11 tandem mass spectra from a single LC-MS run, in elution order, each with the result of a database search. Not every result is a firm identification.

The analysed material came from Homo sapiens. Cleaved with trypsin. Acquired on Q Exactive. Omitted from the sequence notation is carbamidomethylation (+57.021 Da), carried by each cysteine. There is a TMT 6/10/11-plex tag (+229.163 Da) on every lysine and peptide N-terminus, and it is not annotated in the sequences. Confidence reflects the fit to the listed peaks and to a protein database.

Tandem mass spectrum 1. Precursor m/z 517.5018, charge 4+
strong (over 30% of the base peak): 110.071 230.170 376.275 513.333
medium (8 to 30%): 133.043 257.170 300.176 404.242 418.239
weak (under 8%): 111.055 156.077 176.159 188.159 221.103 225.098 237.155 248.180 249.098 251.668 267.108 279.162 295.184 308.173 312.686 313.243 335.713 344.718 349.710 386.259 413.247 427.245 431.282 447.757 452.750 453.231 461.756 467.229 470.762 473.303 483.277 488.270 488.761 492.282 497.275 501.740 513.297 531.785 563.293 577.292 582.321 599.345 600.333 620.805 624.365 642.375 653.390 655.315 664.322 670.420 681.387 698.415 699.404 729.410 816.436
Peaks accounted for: 110.071: imm. H, 376.275: y1, 230.170: whole tag, 513.333: y2, 257.170: y2(2+), 133.043: imm. C(cam), 300.176: b4-H3PO4(2+), 418.239: b6-H3PO4(2+), 461.756: b7-H3PO4(2+), 642.375: y3, 497.275: b8-H3PO4(2+), 599.345: b4-H3PO4, 312.686: y3-H2O(2+), 624.365: y3-H2O, 237.155: b2(2+), 698.415: b5-H3PO4, 729.410: y4, 620.805: b10-H3PO4(2+), 816.436: y5, 467.229: b6(2+), 225.098: internal HS, 349.710: b5-H3PO4(2+), 249.098: internal EH-H2O, 664.322: b11-H3PO4(2+), 513.297: b3-NH3, 577.292: b9-H3PO4(2+), 267.108: internal EH, 473.303: b2, 501.740: b7-H2O(2+)
Suggested sequence: SRGS(+79.97)VHSACSSEHK (very strong)
Modifications: phosphorylation on S4 | Monoisotopic mass: 2065.9770 Da | Taxon: Homo sapiens

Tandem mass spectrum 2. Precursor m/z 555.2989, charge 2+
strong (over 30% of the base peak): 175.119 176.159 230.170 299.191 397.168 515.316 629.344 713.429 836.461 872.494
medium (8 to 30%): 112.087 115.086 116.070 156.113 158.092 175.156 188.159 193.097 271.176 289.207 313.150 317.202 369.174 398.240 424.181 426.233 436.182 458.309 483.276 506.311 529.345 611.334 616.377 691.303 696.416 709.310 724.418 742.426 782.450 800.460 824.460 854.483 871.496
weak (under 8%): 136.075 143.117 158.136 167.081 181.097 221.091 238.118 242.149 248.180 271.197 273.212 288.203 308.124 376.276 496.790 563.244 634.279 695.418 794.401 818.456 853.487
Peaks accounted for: 175.119: y1, 713.429: y7, 230.170: whole tag, 397.168: b1, 271.176: y2-NH3, 616.377: y6, 158.092: y1-NH3, 611.334: b5-H3PO4, 313.150: internal PSAG, 709.310: b5, 506.311: precursor-H3PO4(2+), 529.345: y5, 426.233: internal PSAGI, 724.418: b6-H3PO4, 112.087: imm. R-NH3, 369.174: a1, 691.303: b5-H2O, 483.276: b3-H3PO4, 458.309: y4, 563.244: b3-H2O, 695.418: y7-H2O, 288.203: y2, 242.149: internal AGI, 634.279: b4-H2O
Suggested sequence: S(+79.97)PSAGILR (very strong)
Modifications: phosphorylation on S1 | Monoisotopic mass: 1108.5845 Da | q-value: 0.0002 | Taxon: Homo sapiens

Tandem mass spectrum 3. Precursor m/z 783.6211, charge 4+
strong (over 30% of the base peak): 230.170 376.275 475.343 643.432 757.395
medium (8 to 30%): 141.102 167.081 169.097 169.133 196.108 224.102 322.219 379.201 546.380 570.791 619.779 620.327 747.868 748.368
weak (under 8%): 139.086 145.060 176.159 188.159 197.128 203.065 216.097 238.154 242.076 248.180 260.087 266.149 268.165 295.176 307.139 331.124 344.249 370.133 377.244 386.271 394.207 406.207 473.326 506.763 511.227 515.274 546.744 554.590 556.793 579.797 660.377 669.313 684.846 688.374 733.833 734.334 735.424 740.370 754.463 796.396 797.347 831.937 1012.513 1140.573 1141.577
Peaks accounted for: 643.432: y4, 376.275: y1, 475.343: y2, 757.395: b5-H3PO4, 230.170: whole tag, 546.380: y3, 570.791: b9-H3PO4(2+), 169.097: internal PA, 141.102: internal PA-CO, 619.779: b9(2+), 379.201: b5-H3PO4(2+), 169.133: internal PV-CO, 322.219: y4(2+), 620.327: b10-H3PO4(2+), 242.076: internal GSD-H2O, 684.846: b11-H3PO4(2+), 260.087: internal GSD, 734.334: b11(2+)+i, 754.463: y5-NH3, 669.313: b10(2+), 145.060: internal GS, 386.271: b1, 733.833: b11(2+), 197.128: internal PV, 268.165: internal PVA, 1141.577: b9-H3PO4+i, 1012.513: b8-H3PO4, 216.097: internal SQ, 511.227: b7-H2O(2+), 506.763: b8-H3PO4(2+), 1140.573: b9-H3PO4, 688.374: b4, 546.744: b8-H2O(2+), 203.065: internal SD, 660.377: a4, 331.124: internal AGSD
Suggested sequence: RACAS(+79.97)PSAQVEGS(+79.97)PVAGSDGSQPAVK (moderate) or RACAS(+79.97)PSAQVEGSPVAGS(+79.97)DGSQPAVK (very weak) or RACAS(+79.97)PSAQVEGSPVAGSDGS(+79.97)QPAVK (very weak)
Taxon: Homo sapiens

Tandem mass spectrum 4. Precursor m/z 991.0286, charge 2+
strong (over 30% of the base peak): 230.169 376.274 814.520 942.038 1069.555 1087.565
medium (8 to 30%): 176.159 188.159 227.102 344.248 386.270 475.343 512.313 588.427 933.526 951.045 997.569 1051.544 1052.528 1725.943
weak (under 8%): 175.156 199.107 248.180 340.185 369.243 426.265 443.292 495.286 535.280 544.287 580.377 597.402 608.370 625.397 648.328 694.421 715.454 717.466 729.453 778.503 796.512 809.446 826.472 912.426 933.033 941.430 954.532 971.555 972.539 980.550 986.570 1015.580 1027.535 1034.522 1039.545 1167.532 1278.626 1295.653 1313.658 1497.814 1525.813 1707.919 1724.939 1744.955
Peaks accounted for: 814.520: y5, 1069.555: b9-H3PO4, 230.169: whole tag, 376.274: y1, 942.038: precursor-H3PO4(2+), 475.343: y2, 512.313: b3-H3PO4, 588.427: y3, 386.270: b1, 227.102: internal PE, 625.397: b4-H3PO4, 340.185: internal PEI, 826.472: b6-H3PO4, 1295.653: b11-H3PO4, 648.328: b11-H3PO4(2+), 796.512: y5-H2O, 426.265: b2-NH3, 535.280: b9-H3PO4(2+), 717.466: y4, 1167.532: b9, 954.532: b8-H3PO4, 443.292: b2, 1497.814: y13-H3PO4, 986.570: y7, 199.107: internal PE-CO
Suggested sequence: RGS(+79.97)LSNAGDPEIVK (moderate) or RGSLS(+79.97)NAGDPEIVK (very weak)
Taxon: Homo sapiens

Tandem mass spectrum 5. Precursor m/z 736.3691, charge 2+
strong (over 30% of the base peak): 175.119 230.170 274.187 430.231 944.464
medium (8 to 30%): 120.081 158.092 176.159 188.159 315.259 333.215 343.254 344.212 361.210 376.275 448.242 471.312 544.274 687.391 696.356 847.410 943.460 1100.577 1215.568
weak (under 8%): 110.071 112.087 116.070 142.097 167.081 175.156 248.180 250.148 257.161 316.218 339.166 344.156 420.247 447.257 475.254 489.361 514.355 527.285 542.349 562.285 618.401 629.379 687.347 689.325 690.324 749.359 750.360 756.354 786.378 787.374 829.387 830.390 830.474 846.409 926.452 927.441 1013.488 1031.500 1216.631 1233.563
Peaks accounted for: 230.170: whole tag, 274.187: y2, 175.119: y1, 1100.577: b9-H3PO4, 471.312: b2, 343.254: b1, 315.259: a1, 158.092: y1-NH3, 542.349: b3, 629.379: b4, 112.087: imm. R-NH3, 257.161: y2-NH3, 514.355: a3
Suggested sequence: LQASLS(+79.97)SSDVR (very weak) or LQASLSS(+79.97)SDVR (very weak) or LQASLSSS(+79.97)DVR (very weak)
Taxon: Homo sapiens

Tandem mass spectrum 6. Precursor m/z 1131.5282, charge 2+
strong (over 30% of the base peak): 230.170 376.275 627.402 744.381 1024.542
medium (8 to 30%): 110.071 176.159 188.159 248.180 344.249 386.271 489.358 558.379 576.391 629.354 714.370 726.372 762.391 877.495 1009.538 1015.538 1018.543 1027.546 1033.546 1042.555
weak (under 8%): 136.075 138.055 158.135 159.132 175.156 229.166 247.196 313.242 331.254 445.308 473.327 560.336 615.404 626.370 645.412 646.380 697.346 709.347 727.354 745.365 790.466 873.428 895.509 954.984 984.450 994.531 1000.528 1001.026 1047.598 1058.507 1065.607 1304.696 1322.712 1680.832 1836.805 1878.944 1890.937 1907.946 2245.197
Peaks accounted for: 230.170: whole tag, 376.275: y1, 744.381: b5-H3PO4, 489.358: y2, 629.354: b4-H3PO4, 558.379: y3-H2O, 386.271: b1, 576.391: y3, 873.428: b6-H3PO4, 895.509: y6-H3PO4, 645.412: y4-H3PO4, 560.336: b3, 1058.507: b8-H3PO4, 1065.607: y8-H3PO4, 136.075: imm. Y, 1322.712: y10-H3PO4, 445.308: a2
Suggested sequence: RSSS(+79.97)DEQGLSYS(+79.97)SLK (moderate) or RSSS(+79.97)DEQGLSYSS(+79.97)LK (very weak) or RSSS(+79.97)DEQGLS(+79.97)YSSLK (very weak)
Taxon: Homo sapiens

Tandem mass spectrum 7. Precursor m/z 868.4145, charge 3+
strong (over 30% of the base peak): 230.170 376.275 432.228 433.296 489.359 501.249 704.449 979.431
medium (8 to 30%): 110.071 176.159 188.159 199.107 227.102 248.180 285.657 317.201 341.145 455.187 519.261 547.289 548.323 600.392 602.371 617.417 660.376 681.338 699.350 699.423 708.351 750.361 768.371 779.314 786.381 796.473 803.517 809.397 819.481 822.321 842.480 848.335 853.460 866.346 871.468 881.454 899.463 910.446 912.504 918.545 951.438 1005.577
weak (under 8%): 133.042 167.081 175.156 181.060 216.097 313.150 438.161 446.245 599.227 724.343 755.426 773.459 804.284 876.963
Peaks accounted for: 230.170: whole tag, 376.275: y1, 501.249: b3-H3PO4, 704.449: y4, 489.359: y2, 432.228: b2, 979.431: b7-H2O, 617.417: y3, 803.517: y5, 1005.577: y7, 227.102: internal PE, 899.463: b7-H3PO4, 199.107: internal PT, 779.314: b5-H2O, 786.381: b6-H3PO4, 918.545: y6, 341.145: internal PEN, 866.346: b6-H2O, 699.350: b5-H3PO4, 317.201: b1, 600.392: y3-NH3, 455.187: internal PENN, 599.227: b3, 216.097: internal SQ
Suggested sequence: SDS(+79.97)PTSLPENNM(+15.99)SDVSQLK (strong)
Modifications: phosphorylation on S3 and oxidation on M12 | Monoisotopic mass: 2602.2239 Da | Taxon: Homo sapiens

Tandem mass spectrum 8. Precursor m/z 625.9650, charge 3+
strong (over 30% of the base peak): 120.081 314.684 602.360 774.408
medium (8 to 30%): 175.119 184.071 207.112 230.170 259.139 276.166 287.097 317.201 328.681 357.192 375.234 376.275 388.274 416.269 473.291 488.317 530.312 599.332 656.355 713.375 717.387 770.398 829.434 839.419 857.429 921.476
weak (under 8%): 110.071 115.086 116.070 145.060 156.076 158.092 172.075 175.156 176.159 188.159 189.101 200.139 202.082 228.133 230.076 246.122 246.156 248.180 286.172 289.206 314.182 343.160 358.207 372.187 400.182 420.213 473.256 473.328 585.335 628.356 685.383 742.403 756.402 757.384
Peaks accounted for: 120.081: imm. F, 774.408: y7, 602.360: y5, 230.170: whole tag, 175.119: y1, 416.269: b2, 473.291: b3, 713.375: b7-H3PO4, 317.201: b1, 276.166: y2, 770.398: b8-H3PO4, 375.234: y3, 857.429: b9-H3PO4, 921.476: y8, 656.355: b6-H3PO4, 717.387: y6, 530.312: b4, 259.139: y2-NH3, 599.332: b5-H3PO4, 287.097: internal GDN, 388.274: a2, 184.071: internal GGS-H2O, 488.317: y4, 200.139: internal NL-CO, 757.384: y7-NH3, 158.092: y1-NH3, 228.133: internal NL, 400.182: internal GDNL, 585.335: y5-NH3, 289.206: a1, 230.076: internal DN, 358.207: y3-NH3, 145.060: internal GS, 756.402: y7-H2O, 343.160: internal DNL, 202.082: internal GGS
Suggested sequence: SVGGS(+79.97)GGGSFGDNLVTR (very strong)
Modifications: phosphorylation on S5 | Monoisotopic mass: 1874.8727 Da | Taxon: Homo sapiens

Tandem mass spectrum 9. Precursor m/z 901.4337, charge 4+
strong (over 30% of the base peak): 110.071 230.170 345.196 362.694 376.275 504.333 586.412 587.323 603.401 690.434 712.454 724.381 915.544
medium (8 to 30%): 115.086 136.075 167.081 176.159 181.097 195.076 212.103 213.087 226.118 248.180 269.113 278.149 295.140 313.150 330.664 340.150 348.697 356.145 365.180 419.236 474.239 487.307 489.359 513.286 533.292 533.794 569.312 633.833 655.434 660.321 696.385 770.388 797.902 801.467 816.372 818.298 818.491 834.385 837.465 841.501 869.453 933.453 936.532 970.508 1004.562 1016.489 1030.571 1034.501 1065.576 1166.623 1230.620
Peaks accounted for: 376.275: y1, 504.333: y2, 230.170: whole tag, 915.544: y6, 690.434: y4, 345.196: b1, 603.401: y3, 1230.620: b10-H3PO4, 513.286: b3, 1030.571: y7, 660.321: b4, 933.453: b7, 1034.501: b8, 487.307: y2-NH3, 770.388: b6-CH4SO, 816.372: b6-H2O, 834.385: b6, 1016.489: b8-H2O, 869.453: b7-CH4SO, 295.140: internal PQS-H2O, 313.150: internal PQS, 970.508: b8-CH4SO, 356.145: internal PEE, 818.491: y5, 801.467: y5-NH3
Suggested sequence: DPAM(+15.99)SSVTLT(+79.97)PPTS(+79.97)PEEVQTVDPQSVQK (moderate) or DPAM(+15.99)SSVTLT(+79.97)PPT(+79.97)SPEEVQTVDPQSVQK (very weak) or DPAM(+15.99)SSVTLT(+79.97)PPTSPEEVQT(+79.97)VDPQSVQK (very weak)
Taxon: Homo sapiens

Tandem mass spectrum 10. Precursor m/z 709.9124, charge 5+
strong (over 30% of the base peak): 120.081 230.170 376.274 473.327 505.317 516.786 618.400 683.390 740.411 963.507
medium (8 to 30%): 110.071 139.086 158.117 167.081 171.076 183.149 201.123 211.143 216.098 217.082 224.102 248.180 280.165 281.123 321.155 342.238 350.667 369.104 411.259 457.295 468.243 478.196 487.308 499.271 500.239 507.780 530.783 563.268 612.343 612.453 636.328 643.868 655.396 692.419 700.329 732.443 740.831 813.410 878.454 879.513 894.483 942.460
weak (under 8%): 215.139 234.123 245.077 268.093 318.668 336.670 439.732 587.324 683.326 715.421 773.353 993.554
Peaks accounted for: 376.274: y1, 505.317: y2, 120.081: imm. F, 230.170: whole tag, 618.400: y3, 500.239: b7(2+), 732.443: y4, 700.329: b4, 636.328: b4-CH4SO, 499.271: b3-CH4SO, 350.667: b4(2+), 563.268: b3, 879.513: y5, 487.308: y2-H2O, 110.071: imm. H, 878.454: b6-CH4SO, 813.410: b5, 942.460: b6, 715.421: y4-NH3, 993.554: y6
Suggested sequence: M(+15.99)ADHLEGLS(+79.97)S(+79.97)DDEETSTDITNFNLEK (very weak) or M(+15.99)ADHLEGLSS(+79.97)DDEETS(+79.97)TDITNFNLEK (very weak) or M(+15.99)ADHLEGLS(+79.97)SDDEETS(+79.97)TDITNFNLEK (very weak) or M(+15.99)ADHLEGLSS(+79.97)DDEET(+79.97)STDITNFNLEK (very weak)

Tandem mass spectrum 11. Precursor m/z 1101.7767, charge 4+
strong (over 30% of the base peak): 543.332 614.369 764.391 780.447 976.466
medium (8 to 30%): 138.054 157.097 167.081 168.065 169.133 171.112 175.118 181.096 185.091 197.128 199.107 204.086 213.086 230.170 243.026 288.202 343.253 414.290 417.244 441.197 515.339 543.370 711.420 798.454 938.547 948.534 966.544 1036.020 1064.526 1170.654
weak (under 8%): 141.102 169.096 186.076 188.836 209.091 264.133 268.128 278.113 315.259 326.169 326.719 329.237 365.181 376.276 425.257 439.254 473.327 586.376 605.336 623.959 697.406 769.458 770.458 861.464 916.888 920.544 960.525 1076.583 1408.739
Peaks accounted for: 614.369: b4, 543.332: b3, 764.391: y6, 976.466: y8, 780.447: b6-H2O, 167.081: internal PS-H2O, 230.170: whole tag, 175.118: y1, 171.112: internal LG, 169.133: internal PV-CO, 948.534: b8-H2O, 966.544: b8, 414.290: b2, 199.107: internal PT, 343.253: b1, 181.096: internal PT-H2O, 288.202: y2, 185.091: internal PS, 441.197: internal PVED, 197.128: internal PV, 798.454: b6, 515.339: a3, 157.097: internal PS-CO, 417.244: y3, 213.086: internal PD, 711.420: b5, 938.547: a8, 141.102: internal AP-CO, 169.096: internal AP, 315.259: a1, 586.376: a4, 770.458: a6, 326.169: internal PVE
Suggested sequence: LAEAPSPAPT(+79.97)PSPTPVEDLGPQTSTSPGRLS(+79.97)PDFAEELR (very weak) or LAEAPSPAPT(+79.97)PS(+79.97)PTPVEDLGPQTSTSPGRLSPDFAEELR (very weak) or LAEAPSPAPTPS(+79.97)PTPVEDLGPQTSTSPGRLS(+79.97)PDFAEELR (very weak) or LAEAPSPAPT(+79.97)PSPT(+79.97)PVEDLGPQTSTSPGRLSPDFAEELR (very weak)